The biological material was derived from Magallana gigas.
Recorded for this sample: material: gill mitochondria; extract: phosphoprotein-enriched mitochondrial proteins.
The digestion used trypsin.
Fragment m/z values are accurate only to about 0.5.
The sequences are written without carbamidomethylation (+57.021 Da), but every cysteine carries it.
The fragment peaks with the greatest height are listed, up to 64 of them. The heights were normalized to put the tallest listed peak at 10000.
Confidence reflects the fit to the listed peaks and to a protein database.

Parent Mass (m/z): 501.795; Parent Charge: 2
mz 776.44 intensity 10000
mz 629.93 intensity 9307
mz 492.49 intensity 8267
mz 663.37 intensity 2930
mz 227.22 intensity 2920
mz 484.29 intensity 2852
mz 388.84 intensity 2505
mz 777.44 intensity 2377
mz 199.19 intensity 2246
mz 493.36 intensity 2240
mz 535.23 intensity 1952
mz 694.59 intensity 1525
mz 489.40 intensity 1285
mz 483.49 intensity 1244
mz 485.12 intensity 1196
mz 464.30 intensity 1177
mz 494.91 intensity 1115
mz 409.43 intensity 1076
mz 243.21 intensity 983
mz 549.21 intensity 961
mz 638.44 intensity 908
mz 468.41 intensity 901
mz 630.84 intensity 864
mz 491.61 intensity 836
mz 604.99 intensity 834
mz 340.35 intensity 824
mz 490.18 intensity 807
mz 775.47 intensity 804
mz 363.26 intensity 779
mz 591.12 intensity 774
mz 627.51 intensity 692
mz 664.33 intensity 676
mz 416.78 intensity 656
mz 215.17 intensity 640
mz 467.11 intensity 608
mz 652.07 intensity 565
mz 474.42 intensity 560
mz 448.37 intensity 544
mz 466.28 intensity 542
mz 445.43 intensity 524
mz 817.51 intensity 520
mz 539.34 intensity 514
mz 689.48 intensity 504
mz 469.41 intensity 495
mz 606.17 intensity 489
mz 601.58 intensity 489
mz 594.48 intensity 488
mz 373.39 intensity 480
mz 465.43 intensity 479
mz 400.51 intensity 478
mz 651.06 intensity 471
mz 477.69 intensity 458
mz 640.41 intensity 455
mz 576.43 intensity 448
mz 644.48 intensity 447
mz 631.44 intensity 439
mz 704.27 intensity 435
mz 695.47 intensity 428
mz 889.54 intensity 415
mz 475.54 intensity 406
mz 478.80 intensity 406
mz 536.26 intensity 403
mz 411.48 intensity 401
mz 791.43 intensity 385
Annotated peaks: 363.26 y(3)+ | 464.30 y(4)+ | 535.23 y(5)+ | 663.37 y(6)+ | 776.44 y(7)+ | 388.84 y(7)++ | 889.54 y(8)+ | 227.22 b(2)+ | 340.35 b(3)+ | 468.41 b(4)+ | 539.34 b(5)+ | 640.41 b(6)+ | 199.19 a(2)+ | 492.49 prec-H2O++ | 465.43 y(4)+ 13C | 536.26 y(5)+ 13C | 664.33 y(6)+ 13C | 777.44 y(7)+ 13C
Top candidate: LLLQATSEK
Confidence: 99%
Modified residues: none
Explained intensity: 48%
Bond coverage: 6 of 8
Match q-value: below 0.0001